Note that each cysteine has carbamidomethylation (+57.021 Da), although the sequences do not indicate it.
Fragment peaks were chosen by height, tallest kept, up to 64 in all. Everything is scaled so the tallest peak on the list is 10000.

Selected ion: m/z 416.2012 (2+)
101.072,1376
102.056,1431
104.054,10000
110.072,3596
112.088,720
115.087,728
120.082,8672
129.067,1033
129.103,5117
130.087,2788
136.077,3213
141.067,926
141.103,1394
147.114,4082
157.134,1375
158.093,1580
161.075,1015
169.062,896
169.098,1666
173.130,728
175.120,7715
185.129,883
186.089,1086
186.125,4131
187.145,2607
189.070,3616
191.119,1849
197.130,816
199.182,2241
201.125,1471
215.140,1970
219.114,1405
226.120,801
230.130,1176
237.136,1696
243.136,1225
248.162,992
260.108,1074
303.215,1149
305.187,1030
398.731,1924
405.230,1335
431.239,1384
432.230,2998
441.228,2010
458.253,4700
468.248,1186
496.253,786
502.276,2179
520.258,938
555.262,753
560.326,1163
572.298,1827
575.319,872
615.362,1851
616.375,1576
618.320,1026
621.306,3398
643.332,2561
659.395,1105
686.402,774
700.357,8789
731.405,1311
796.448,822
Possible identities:
1. MGANPWR, 99%
Mods: none | Precursor mass error: +2.5 ppm | Intensity explained: 33% | Bonds covered: 5 of 6 | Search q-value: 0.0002 | Measured neutral mass: 830.388 Da | Residues whose order the peaks leave open: P5-W6
Identified fragments: y(1) 175.120 | y(3) 458.253 | y(4) 572.298 | y(5) 643.332 | y(6) 700.357 | b(2) 189.070 | b(3) 260.108 | y(1)-NH3 158.093 | y(3)-NH3 441.228 | a(2) 161.075 | immonium M 104.054 | immonium R-NH3 112.088

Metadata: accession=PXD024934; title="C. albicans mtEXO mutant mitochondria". Taxon: Candida albicans. The sample: material: isolated mitochondria; extract: FASP trypsin digest. Peptides were produced with trypsin as the protease. MS instrument: LTQ Orbitrap Elite | fragmentation: HCD.